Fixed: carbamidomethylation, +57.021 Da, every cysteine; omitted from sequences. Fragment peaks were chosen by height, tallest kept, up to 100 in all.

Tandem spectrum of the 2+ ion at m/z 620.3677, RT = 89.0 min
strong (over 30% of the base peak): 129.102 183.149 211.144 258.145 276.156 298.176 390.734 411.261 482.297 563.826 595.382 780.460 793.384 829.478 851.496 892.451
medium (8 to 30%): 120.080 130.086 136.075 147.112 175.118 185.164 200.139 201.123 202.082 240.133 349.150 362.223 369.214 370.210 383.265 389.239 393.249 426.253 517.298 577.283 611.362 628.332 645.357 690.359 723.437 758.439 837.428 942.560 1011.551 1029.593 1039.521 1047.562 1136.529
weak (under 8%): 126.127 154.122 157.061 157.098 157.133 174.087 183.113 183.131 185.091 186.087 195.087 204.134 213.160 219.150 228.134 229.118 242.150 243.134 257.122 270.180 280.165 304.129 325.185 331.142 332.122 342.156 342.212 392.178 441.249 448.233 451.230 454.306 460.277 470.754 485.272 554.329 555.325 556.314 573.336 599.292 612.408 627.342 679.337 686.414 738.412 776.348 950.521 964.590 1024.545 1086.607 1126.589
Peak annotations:
- 129.102: y1-H2O
- 130.086: y1-NH3
- 147.112: y1
- 200.139: a2
- 228.134: b2
- 258.145: y2-H2O
- 276.156: y2
- 389.239: y3
- 390.734: b7++
- 426.253: b8++
- 460.277: y4
- 485.272: b4
- 611.362: parent-H2O++
- 780.460: b7
- 851.496: b8
- 964.590: b9
Suggested sequence: NLKEVVPAIEK
Confidence: 0.98
Modified residues: none
Theoretical neutral mass: 1238.7234 Da
Precursor error: -2.1 ppm
Backbone bonds with an ion: 6 of 10
Protein's organism: Homo sapiens
Residues the ladder does not order: N1-L2, K3-E4, V5-P7

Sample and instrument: The sample was sourced from Homo sapiens. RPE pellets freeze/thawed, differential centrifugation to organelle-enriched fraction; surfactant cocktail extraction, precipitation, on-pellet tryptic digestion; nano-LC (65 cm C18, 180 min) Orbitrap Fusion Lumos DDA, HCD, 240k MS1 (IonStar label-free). Recorded for this sample: material: retinal pigment epithelium, organelle-enriched fraction; clinical group: early AMD (Minnesota Grading System stage 2). The protease used was trypsin. Run on Orbitrap Fusion Lumos.